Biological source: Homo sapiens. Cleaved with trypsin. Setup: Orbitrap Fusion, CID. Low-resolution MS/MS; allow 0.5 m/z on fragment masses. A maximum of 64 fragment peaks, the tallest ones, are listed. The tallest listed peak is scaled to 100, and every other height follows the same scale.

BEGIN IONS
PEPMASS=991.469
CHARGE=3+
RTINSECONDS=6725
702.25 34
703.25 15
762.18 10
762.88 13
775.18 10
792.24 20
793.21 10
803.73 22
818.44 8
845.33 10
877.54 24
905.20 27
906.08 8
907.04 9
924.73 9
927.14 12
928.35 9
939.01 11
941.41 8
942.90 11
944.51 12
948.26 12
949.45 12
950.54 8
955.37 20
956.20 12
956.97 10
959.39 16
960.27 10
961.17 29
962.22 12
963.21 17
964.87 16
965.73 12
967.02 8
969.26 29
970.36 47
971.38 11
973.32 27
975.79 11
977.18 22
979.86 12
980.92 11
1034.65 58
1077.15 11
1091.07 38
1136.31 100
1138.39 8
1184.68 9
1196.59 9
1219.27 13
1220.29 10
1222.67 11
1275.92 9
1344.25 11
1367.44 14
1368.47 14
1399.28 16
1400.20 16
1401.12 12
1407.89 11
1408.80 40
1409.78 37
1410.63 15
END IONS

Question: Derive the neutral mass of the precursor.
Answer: M = (m/z − 1.00728) × 3 = 2971.385 Da.

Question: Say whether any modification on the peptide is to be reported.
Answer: Yes, the following: a TMT 6/10/11-plex tag on the N-terminus, carbamidomethylation on C21 and carbamidomethylation on C23.

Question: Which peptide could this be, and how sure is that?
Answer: (+229.16)-GVSNDTSSLETERGFEELPLC(+57.02)SC(+57.02)R, very high, 99%

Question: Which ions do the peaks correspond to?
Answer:
702.25 → b5
703.25 → b5 iso1
762.18 → y12++
792.24 → y6
793.21 → y6 iso1
877.54 → y14++
905.20 → y7 or b15++
959.39 → b8-H2O
960.27 → b8-H2O iso1
970.36 → b16++
1034.65 → b17++
1091.07 → b18++
1136.31 → y19++
1275.92 → b21++
1367.44 → y11
1368.47 → y11 iso1

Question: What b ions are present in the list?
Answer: b5, b16, b17, b18 and b21.

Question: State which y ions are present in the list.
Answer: y6, y11, y12, y14 and y19.

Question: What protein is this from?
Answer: Histone-lysine N-methyltransferase EHMT2 (EHMT2, Q96KQ7), residues 406 to 429.

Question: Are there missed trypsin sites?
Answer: 1, after R13.